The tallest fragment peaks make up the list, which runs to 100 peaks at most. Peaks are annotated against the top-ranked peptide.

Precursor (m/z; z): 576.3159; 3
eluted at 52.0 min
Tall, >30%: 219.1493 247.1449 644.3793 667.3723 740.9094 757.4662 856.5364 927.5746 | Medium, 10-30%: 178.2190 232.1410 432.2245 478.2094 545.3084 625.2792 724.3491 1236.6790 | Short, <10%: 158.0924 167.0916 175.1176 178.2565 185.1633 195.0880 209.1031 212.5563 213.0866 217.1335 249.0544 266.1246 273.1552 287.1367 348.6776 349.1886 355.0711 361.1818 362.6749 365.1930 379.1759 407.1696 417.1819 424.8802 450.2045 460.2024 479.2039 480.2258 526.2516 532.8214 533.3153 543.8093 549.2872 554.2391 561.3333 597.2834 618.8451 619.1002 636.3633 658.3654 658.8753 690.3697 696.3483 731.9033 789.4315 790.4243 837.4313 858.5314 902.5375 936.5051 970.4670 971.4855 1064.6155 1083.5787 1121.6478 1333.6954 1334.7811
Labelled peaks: 175.1176 = y1; 232.1410 = y2; 361.1818 = y3; 432.2245 = y4; 545.3084 = y5; 273.1552 = y5^2; 644.3793 = y6; 757.4662 = y7; 856.5364 = y8; 927.5746 = y9; 1064.6155 = y10; 532.8214 = y10^2; 1121.6478 = y11; 561.3333 = y11^2; 1236.6790 = y12; 618.8451 = y12^2; 667.3723 = y13^2; 740.9094 = y14^2; 790.4243 = y15^2; 247.1449 = b2; 970.4670 = b9; 1083.5787 = b10; 158.0924 = y1-NH3; 658.3654 = y13-H2O^2; 731.9033 = y14-H2O^2; 219.1493 = a2; 195.0880 = int GH; 209.1031 = int HA; 266.1246 = int GHA; 407.1696 = int PDGH; 417.1819 = int FPDG; 478.2094 = int PDGHA
ID: FVFPDGHAVIVLAEGR
Confidence in the match: 0.99
Runners-up: -
Modified residues: none | Elemental formula: C81H123N21O21 | Monoisotopic mass: 1725.9202 Da | Share of listed intensity explained: 77% | Bonds covered: 15 of 15 | From protein: Uncharacterized protein (I4F81_007219, A0ACC3C397) | Neutral mass: 1725.926 Da | Residues the ladder does not order: none

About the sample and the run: Source species: Pyropia haitanensis. Sample conditions: material: thalli; treatment: hydrated (control). The peptides result from digestion with trypsin. The instrument was Orbitrap Fusion Lumos, and the fragmentation method was HCD.